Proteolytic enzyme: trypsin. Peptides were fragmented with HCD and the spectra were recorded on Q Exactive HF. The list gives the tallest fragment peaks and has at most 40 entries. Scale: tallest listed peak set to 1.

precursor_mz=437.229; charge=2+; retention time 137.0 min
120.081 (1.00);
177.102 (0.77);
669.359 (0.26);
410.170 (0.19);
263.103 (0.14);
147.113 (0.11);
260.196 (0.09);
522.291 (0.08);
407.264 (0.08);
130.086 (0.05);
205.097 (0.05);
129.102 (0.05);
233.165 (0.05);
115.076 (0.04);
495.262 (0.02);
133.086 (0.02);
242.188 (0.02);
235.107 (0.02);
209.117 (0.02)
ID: GFFDFIK (99%)
Elemental formula: C45H60N8O10
Theoretical neutral mass: 872.4432 Da
Bonds covered: 5 of 6
Measured neutral mass: 872.443 Da
Stretches of unproven order: G1-F2
Fragment ions:
m/z 120.081: immonium F
m/z 129.102: y1-H2O
m/z 130.086: y1-NH3
m/z 147.113: y1
m/z 177.102: a2
m/z 205.097: b2
m/z 235.107: internal FD-CO
m/z 242.188: y2-H2O
m/z 260.196: y2
m/z 263.103: internal FD
m/z 407.264: y3
m/z 410.170: internal FFD
m/z 522.291: y4
m/z 669.359: y5